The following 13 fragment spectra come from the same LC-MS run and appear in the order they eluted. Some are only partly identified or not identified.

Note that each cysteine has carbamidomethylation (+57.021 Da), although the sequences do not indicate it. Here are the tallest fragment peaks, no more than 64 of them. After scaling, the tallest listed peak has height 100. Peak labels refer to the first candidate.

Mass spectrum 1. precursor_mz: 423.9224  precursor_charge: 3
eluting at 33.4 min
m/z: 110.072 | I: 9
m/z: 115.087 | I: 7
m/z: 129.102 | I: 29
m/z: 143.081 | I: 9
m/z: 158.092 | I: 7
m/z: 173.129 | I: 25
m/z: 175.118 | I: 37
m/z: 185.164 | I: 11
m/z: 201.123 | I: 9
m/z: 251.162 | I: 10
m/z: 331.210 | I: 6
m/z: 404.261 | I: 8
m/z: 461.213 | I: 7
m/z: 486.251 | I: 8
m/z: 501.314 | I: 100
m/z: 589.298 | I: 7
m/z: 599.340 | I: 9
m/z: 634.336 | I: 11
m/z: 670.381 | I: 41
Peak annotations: a2 at 115.087, b2 at 143.081, y1-NH3 at 158.092, y1 at 175.118, b7 at 670.381
First choice: AAVLESVGGVVLR
ID confidence: 90%
Explained intensity: 29%
Bonds covered: 3 of 12

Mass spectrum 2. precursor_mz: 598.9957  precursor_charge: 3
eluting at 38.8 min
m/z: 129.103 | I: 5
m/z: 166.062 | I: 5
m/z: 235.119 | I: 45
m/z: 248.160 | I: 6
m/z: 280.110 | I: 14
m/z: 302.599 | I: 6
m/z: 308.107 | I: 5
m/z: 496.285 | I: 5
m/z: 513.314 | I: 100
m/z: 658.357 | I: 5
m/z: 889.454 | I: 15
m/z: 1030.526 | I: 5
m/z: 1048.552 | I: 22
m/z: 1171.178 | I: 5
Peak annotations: y1-H2O at 129.103, int(PH) at 235.119, y2 at 248.160, b4-NH3 at 496.285, b4 at 513.314, y9-H2O at 1030.526, y9 at 1048.552
First choice: RKIDPHTEESLIQTK
ID confidence: 60%

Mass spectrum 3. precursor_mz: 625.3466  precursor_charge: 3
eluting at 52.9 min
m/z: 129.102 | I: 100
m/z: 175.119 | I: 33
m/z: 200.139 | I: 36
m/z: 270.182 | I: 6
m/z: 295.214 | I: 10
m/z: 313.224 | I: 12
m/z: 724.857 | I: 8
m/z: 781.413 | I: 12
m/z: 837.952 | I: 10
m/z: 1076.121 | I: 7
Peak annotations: y1 at 175.119, b2 at 200.139, int(LVG) at 270.182, y16 2+ at 837.952
First choice: KAQRLVGAAFDAAAIDTR
ID confidence: 60%

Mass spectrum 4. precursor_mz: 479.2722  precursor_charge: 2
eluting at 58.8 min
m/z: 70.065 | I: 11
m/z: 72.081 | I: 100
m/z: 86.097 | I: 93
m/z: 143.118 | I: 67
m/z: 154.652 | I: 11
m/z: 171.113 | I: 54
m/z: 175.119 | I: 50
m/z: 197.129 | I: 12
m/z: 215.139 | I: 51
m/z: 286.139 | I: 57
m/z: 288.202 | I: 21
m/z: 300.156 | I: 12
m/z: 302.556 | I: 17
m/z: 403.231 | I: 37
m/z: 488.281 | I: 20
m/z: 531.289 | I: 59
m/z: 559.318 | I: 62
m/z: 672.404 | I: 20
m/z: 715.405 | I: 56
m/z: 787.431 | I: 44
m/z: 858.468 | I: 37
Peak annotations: immonium V at 72.081, immonium L/I at 86.097, a2 at 143.118, b2 at 171.113, y1 at 175.119, b3 at 286.139, y2 at 288.202, int(ADL) at 300.156, y4 at 488.281, y5 at 559.318, y6 at 672.404, y7 at 787.431, y8 at 858.468
First choice: VADLAAELR
ID confidence: 99%
Explained intensity: 71%
Bonds covered: 7 of 8

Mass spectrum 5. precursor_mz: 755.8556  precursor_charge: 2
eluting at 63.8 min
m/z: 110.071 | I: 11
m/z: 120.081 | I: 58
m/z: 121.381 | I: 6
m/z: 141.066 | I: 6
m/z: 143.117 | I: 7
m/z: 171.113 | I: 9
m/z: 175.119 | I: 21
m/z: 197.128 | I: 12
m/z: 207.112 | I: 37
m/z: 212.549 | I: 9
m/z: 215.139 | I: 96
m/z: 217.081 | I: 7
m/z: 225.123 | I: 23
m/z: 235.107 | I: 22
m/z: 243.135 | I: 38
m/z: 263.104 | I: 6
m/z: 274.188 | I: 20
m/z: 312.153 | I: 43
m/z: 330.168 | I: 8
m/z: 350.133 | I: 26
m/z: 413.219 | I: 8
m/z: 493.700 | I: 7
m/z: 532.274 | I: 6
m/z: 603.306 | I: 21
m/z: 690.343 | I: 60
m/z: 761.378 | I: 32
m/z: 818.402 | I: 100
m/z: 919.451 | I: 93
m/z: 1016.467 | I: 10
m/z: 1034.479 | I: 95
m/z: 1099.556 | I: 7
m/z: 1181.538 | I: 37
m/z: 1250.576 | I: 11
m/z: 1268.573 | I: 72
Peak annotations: immonium F at 120.081, y1 at 175.119, int(SF-CO) at 207.112, a2 at 215.139, int(DT) at 217.081, b2-H2O at 225.123, int(SF) at 235.107, b2 at 243.135, int(FD) at 263.104, y2 at 274.188, b3-H2O at 312.153, b3 at 330.168, int(SFD) at 350.133, y4 at 532.274, y5 at 603.306, y6 at 690.343, y7 at 761.378, y8 at 818.402, y9 at 919.451, y10-H2O at 1016.467, y10 at 1034.479, y11 at 1181.538, y12-H2O at 1250.576, y12 at 1268.573
First choice: ELSFDTGASAEEVR
ID confidence: 99%
Explained intensity: 92%
Bonds covered: 11 of 13
From protein: DUF3107 domain-containing protein (NMQ05_11670, A0ACD4B336)
Position in protein: 13-26

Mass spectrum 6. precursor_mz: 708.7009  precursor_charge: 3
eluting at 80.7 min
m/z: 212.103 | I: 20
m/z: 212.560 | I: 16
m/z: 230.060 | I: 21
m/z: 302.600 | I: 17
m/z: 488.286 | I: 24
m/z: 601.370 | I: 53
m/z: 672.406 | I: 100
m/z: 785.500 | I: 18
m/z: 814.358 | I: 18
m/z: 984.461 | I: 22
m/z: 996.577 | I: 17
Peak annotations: int(PN) at 212.103, y4 at 488.286, y5 at 601.370, y6 at 672.406, y7 at 785.500, b7 at 814.358, b9 at 984.461, y9 at 996.577
First choice: CDPDRVAVASGPNLALEIAR
ID confidence: 90%
Explained intensity: 84%
Bonds covered: 7 of 19
From protein: Glycerol-3-phosphate dehydrogenase [NAD(P)+] (gpsA, A0AAJ5SL08)
Position in protein: 136-155

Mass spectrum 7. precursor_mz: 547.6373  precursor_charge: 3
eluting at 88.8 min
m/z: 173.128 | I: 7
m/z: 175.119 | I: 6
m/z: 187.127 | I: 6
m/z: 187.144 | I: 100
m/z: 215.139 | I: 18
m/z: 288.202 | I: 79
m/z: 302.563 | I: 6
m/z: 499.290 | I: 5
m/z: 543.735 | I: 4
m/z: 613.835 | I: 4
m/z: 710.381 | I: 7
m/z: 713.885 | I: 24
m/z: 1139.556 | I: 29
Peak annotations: y1 at 175.119, a2 at 187.144, b2 at 215.139, y2 at 288.202, y8 2+ at 499.290, int(PLRDDL) at 710.381, y12 2+ at 713.885
First choice: TLSLNDLPLRDDLR
ID confidence: 90%
Explained intensity: 81%
Bonds covered: 4 of 13

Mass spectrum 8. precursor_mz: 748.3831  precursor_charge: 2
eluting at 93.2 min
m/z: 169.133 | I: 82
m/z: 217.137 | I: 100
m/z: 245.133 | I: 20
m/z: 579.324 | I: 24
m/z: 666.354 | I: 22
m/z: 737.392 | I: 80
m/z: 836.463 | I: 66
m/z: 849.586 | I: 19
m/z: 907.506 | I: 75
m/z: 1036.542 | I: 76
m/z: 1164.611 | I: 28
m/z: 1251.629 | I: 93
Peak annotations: a2 at 217.137, b2 at 245.133, y5 at 579.324, y6 at 666.354, y7 at 737.392, y8 at 836.463, y9 at 907.506, y10 at 1036.542, y12 at 1164.611, y13 at 1251.629
First choice: LMSGAEAVASGLFSR
ID confidence: 99%
Explained intensity: 85%
Bonds covered: 8 of 14

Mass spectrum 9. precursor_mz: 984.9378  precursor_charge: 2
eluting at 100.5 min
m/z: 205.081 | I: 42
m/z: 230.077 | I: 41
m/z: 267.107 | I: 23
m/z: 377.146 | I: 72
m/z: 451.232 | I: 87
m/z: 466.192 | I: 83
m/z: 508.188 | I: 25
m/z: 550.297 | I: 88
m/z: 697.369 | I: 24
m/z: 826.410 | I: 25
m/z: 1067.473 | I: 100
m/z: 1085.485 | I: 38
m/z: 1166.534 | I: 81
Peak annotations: y2 at 205.081, int(GGD) at 230.077, int(HE) at 267.107, int(FGGD) at 377.146, b4 at 451.232, y5 at 466.192, b5 at 550.297, b6 at 697.369, b7 at 826.410, b10-H2O at 1067.473, b10 at 1085.485, b11-H2O at 1166.534
First choice: AIHEVFEDGSVTSMFGGDA
ID confidence: 90%
Explained intensity: 97%
Bonds covered: 7 of 18

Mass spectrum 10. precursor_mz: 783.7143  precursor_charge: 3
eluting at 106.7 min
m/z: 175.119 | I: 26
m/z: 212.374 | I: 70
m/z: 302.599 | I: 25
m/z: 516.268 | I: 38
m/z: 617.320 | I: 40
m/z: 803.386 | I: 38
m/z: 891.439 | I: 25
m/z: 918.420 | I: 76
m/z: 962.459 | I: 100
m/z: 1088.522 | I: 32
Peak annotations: y1 at 175.119, y4 at 516.268, y5 at 617.320, y6 at 803.386, y7 at 918.420, b8 at 962.459, y9 at 1088.522
First choice: IDYREVDAVAEGLDWTGFHR
ID confidence: 90%
Explained intensity: 74%
Bonds covered: 7 of 19

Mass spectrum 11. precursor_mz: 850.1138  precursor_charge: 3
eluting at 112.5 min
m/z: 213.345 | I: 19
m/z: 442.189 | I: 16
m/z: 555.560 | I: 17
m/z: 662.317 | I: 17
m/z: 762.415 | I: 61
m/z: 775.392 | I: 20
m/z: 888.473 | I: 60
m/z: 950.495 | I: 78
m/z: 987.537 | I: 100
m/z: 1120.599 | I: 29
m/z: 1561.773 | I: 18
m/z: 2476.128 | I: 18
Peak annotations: y6 at 762.415, b6 at 775.392, b7 at 888.473, y8 at 950.495, b8 at 987.537, y10 at 1120.599, y14 at 1561.773
First choice: GRFDWILVPSEQGLSTPVVYER
ID confidence: 90%
Explained intensity: 81%
Bonds covered: 6 of 21

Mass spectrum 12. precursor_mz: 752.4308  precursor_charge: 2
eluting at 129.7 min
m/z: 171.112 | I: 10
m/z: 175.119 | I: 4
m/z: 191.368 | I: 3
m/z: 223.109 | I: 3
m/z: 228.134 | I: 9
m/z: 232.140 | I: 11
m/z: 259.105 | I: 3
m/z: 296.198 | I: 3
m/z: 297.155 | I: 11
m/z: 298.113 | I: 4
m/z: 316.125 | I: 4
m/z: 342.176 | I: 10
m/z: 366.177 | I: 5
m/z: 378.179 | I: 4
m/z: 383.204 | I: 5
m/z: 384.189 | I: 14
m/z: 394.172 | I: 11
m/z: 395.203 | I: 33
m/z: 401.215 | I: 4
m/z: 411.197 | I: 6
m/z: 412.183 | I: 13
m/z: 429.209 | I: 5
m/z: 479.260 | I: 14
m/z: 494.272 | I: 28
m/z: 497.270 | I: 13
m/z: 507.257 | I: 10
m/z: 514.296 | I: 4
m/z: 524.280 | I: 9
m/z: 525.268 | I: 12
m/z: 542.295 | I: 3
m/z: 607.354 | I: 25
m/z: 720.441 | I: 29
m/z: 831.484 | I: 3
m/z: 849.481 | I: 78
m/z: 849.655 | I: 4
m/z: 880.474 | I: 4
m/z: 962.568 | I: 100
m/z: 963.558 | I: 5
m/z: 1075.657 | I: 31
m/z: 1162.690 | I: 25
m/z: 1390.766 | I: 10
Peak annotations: b2 at 171.112, y1 at 175.119, b3 at 228.134, y2 at 232.140, int(GNS) at 259.105, int(GGNS) at 316.125, b4 at 342.176, y3-NH3 at 378.179, y3 at 395.203, a5 at 401.215, b5-H2O at 411.197, b5-NH3 at 412.183, b5 at 429.209, y4 at 494.272, a6 at 514.296, b6-H2O at 524.280, b6-NH3 at 525.268, b6 at 542.295, y5 at 607.354, y6 at 720.441, y7 at 849.481, b9-NH3 at 880.474, y8 at 962.568, y9 at 1075.657, y10 at 1162.690, y13 at 1390.766
First choice: LGGNSLIELLVYGR
ID confidence: 99%
Explained intensity: 81%
Bonds covered: 13 of 13

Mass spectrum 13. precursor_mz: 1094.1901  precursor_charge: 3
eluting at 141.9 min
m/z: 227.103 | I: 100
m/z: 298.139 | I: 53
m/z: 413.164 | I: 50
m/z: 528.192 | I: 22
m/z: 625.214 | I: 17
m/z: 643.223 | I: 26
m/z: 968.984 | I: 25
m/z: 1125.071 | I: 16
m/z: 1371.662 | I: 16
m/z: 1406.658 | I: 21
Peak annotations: y17 2+ at 968.984, y20 2+ at 1125.071, y25 2+ at 1406.658
First choice: ELPEADDDFAQIASEFDTIAELRESLAER
ID confidence: 60%

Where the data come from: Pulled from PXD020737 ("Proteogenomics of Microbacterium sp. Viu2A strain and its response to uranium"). Biological source: Microbacterium sp. Cleavage enzyme: trypsin. The instrument used was Q Exactive HF.